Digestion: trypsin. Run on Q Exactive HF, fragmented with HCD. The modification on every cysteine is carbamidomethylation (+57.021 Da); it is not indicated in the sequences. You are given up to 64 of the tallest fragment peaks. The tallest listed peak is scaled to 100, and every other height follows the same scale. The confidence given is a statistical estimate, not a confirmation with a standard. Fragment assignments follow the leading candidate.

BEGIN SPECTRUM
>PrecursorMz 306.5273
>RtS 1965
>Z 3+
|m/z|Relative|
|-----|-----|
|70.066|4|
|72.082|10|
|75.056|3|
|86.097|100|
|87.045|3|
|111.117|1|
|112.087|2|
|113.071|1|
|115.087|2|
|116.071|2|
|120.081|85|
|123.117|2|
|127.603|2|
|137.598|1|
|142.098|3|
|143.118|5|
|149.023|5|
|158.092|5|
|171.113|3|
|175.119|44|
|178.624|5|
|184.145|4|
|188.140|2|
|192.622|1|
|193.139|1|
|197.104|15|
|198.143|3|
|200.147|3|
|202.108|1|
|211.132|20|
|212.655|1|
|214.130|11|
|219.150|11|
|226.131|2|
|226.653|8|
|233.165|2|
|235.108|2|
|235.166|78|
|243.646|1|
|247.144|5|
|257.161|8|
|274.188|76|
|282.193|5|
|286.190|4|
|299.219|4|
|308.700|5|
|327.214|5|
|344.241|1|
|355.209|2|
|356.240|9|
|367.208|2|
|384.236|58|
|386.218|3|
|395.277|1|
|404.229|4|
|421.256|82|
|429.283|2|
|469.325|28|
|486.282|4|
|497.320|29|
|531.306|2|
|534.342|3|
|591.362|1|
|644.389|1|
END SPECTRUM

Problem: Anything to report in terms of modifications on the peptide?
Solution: No, nothing to report.

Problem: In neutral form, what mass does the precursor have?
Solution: 916.560 Da, from (m/z − 1.00728) × 3.

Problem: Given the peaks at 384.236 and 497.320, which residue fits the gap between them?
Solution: That is a gap of 113.084, so it matches leucine or isoleucine (L/I) (residue mass 113.084).

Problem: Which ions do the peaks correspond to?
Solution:
175.12 y1
274.19 y2
137.60 y2²⁺
421.26 y3
211.13 y3²⁺
534.34 y4
591.36 y5
214.13 b2
327.21 b3
384.24 b4
192.62 b4²⁺
497.32 b5
644.39 b6
158.09 y1-NH3
257.16 y2-NH3
404.23 y3-NH3
197.10 b2-NH3
367.21 b4-NH3
299.22 a3
356.24 a4
469.33 a5
143.12 internal LG-CO
171.11 internal LG
219.15 internal FV-CO
247.14 internal FV
72.08 imm(V)
86.10 imm(L/I)
112.09 imm(R-NH3)
120.08 imm(F)

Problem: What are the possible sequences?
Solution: GRLGLFVR 0.99

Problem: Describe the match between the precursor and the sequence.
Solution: Theoretical m/z = 306.5275, thus error = -0.7 ppm.

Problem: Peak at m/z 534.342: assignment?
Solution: mz=534.342; ion=y4; description=the last 4 residues (LFVR), charge 1+